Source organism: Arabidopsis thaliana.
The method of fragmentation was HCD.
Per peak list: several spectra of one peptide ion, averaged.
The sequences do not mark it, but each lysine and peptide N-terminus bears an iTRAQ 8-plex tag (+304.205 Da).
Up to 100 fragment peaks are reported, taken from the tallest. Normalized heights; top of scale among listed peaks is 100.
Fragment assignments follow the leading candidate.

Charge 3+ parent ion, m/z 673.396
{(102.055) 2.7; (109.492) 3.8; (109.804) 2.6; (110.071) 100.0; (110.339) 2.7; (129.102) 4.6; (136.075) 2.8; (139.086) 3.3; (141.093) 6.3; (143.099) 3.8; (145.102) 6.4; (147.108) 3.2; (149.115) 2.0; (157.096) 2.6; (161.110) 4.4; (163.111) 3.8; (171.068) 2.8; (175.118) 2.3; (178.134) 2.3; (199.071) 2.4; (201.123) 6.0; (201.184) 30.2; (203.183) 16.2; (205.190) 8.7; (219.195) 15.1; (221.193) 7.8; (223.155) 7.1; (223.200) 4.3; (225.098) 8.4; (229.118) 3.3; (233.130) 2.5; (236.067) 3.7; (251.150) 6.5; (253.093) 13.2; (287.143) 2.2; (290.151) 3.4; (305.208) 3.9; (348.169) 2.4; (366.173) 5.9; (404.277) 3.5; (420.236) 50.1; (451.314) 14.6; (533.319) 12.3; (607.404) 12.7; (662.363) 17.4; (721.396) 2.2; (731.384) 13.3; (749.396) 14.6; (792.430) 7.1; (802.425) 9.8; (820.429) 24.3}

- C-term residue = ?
  K, that is, lysine.

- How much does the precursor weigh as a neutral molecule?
  2017.166 Da, obtained as 3 × (m/z − 1.00728).

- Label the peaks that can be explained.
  [(102.055, "immonium E"), (110.071, "immonium H"), (129.102, "int. GV-CO"), (157.096, "int. GV"), (201.123, "int. LD-CO"), (223.155, "int. HL-CO"), (225.098, "int. DH-CO"), (229.118, "int. LD"), (251.150, "int. HL"), (253.093, "int. DH"), (305.208, "intact tag"), (366.173, "int. LDH"), (420.236, "b1"), (451.314, "y1"), (533.319, "b2"), (607.404, "y3"), (662.363, "b3"), (721.396, "a4"), (731.384, "b4-H2O"), (749.396, "b4"), (792.430, "a5"), (802.425, "b5-H2O"), (820.429, "b5")]

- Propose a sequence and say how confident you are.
  DIESALLDHLGVK
Match confidence: 99%